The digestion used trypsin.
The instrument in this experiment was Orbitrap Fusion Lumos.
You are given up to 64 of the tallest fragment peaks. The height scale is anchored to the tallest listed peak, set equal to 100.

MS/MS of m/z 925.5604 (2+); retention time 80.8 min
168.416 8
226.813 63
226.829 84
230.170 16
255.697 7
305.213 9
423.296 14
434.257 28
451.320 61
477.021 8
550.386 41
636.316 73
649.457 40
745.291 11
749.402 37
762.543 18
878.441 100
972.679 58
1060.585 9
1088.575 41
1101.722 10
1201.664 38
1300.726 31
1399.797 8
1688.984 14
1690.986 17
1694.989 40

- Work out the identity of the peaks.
  451.320 y1 +K(+304.21)
550.386 y2 +V
649.457 y3 +V
762.543 y4 +I
972.679 y6 +PL
1101.722 y7 +E
434.257 b1 +(+304.21)-E
636.316 b3 +SD
749.402 b4 +I
878.441 b5 +E
1088.575 b7 +PL
1201.664 b8 +I
1300.726 b9 +V
1399.797 b10 +V
1060.585 a7
423.296 int(PLIV)
305.213 cleaved tag

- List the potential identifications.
  (+304.21)-ESDIEPLIVVK(+304.21) (0.99)

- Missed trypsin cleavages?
  No missed sites.

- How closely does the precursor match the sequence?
  Using the theoretical m/z of 925.5602, one obtains an error of +0.3 ppm.

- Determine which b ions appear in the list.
  b1, b3, b4, b5, b7, b8, b9 and b10.

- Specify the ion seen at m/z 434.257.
  m/z 434.257 represents b1, namely the first residue (E), charge 1+.